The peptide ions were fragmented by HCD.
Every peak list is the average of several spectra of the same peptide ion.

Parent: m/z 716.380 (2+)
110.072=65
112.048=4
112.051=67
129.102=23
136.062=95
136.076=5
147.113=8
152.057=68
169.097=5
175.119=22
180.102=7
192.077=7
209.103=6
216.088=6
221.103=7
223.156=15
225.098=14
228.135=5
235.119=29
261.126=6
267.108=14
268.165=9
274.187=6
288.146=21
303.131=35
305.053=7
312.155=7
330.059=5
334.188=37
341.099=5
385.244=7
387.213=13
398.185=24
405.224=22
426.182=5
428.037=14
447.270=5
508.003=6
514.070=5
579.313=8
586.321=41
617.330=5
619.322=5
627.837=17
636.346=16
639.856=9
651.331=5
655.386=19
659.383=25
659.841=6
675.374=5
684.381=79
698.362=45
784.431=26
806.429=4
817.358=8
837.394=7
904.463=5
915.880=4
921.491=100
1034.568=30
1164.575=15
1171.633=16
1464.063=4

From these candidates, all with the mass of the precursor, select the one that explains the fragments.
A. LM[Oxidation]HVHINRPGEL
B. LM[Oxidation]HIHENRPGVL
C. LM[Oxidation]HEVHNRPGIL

Pick B, LM[Oxidation]HIHENRPGVL.

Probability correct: 0.99
Peak annotations: imm H at 110.072; b2 at 261.126; b3-CH4SO at 334.188; y4 at 385.244; b3 at 398.185; b4-CH4SO at 447.270; y10 2+ at 586.321; y11-CH4SO 2+ at 627.837; y11-NH3 2+ at 651.331; y6 at 655.386; y11 2+ at 659.841; prec-CH4SO 2+ at 684.381; y7 at 784.431; y8-NH3 at 904.463; y8 at 921.491; y9 at 1034.568; y10 at 1171.633